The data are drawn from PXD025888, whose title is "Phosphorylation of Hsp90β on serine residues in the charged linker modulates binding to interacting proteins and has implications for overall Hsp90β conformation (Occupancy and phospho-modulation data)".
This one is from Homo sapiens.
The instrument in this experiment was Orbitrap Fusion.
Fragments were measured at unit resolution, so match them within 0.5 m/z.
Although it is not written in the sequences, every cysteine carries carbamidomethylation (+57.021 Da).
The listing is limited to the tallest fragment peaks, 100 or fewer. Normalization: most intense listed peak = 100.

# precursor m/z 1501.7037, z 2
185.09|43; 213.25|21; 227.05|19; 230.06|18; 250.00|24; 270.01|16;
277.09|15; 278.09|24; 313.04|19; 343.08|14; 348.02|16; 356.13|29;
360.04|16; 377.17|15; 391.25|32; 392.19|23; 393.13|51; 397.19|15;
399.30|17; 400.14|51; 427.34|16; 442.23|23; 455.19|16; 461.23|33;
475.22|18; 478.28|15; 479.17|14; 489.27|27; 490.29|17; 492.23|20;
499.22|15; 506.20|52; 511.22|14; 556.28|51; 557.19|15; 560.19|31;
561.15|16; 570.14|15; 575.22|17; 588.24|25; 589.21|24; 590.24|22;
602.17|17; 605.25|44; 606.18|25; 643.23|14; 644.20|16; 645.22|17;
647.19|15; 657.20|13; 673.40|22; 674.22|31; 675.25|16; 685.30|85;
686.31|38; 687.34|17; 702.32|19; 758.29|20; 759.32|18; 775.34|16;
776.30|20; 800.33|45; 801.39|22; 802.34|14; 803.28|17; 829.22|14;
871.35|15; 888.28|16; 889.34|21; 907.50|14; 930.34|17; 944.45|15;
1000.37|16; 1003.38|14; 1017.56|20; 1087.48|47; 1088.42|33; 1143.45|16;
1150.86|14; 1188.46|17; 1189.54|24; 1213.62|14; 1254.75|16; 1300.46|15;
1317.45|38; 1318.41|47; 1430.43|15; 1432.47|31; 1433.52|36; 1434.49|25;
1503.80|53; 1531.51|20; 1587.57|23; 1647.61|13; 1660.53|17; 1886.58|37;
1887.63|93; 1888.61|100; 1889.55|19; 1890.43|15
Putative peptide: VLDNYLTSPLPEEVDETSAEDEGVSQR[Label:13C(6)15N(4)] [almost certain, 99%]
Modifications: a heavy SILAC label on R27
Molecular formula: C120[13C]6H198N28[15N]4O52
Intensity explained: 32%
Protein match: Chloride intracellular channel protein 1 (CLIC1, O00299)
Taxon: Homo sapiens
Residues whose order the peaks leave open: V1-L2, D3-N4, L6-P9, A19-E20, Q26-R27
Fragment ions: [(185.09, "y1 or a2"), (213.25, "b2"), (313.04, "y2"), (400.14, "y3"), (442.23, "b4"), (499.22, "y4"), (556.28, "y5"), (557.19, "y5 isotope"), (588.24, "b5-NH3"), (605.25, "b5"), (685.30, "y6"), (686.31, "y6 isotope"), (800.33, "y7"), (889.34, "b8-NH3"), (1000.37, "y9"), (1003.38, "b9"), (1087.48, "y10"), (1088.42, "y10 isotope"), (1188.46, "y11"), (1213.62, "b11"), (1300.46, "y12-NH3"), (1317.45, "y12"), (1432.47, "y13"), (1531.51, "y14"), (1660.53, "y15"), (1886.58, "y17")]